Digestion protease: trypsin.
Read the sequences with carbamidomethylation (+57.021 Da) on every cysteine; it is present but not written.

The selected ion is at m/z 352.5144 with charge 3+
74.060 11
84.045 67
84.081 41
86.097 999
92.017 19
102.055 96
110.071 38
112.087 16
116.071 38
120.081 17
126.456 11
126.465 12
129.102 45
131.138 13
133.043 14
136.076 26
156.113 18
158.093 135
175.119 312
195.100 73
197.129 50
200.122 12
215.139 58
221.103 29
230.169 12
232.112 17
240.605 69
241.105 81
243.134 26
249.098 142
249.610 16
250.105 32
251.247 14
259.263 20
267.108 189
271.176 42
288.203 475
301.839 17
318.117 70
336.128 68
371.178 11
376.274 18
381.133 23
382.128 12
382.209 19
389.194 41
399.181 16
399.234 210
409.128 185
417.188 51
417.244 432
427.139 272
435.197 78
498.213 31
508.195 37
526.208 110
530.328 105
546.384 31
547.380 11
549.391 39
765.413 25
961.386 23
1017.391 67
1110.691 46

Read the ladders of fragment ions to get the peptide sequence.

Taking the precursor at m/z 352.5144 with its charge of 3+, we get a neutral mass of 1054.521 Da.

Beginning at water plus a proton (19.018), read the y ions from the C-terminus:
y1 175.119: +156.101 = R
y2 288.203: +113.084 = L/I
y3 417.244: +129.041 = E
y4 530.328: +113.084 = L/I
The gap from the last y ion to the whole peptide (MH+) is 525.20, which corresponds to an unread stretch

b ions read from the N-terminal end; the starting point is a proton (1.007):
b2 267.108: +266.101 = a gap that may be E + H (this step gives no order)
b3 427.139: +160.031 = C(+57.02)
b4 526.208: +99.069 = V

These singly charged ions give only part of the sequence: <266.101>CVLELR. L is written for L/I.

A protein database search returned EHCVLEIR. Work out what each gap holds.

266.101 Da is EH, whose residues add up to 266.102.
The whole peptide comes to 1054.523 Da, against 1054.521 measured.

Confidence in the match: 99%
Peak identities: y1 175.12, y2 288.20, y3 417.24, y4 530.33, b2 267.11, b3 427.14, b4 526.21, y1-NH3 158.09, y2-NH3 271.18, y3-H2O 399.23, y3-H2O++ 200.12, b2-H2O 249.10, b3-H2O 409.13, b4-H2O 508.20, a1 102.06, a4 498.21, int(LE-CO) 215.14, int(LE) 243.13, E-H2O immonium 84.05, L/I immonium 86.10, H immonium 110.07, R-NH3 immonium 112.09, C(cam) immonium 133.04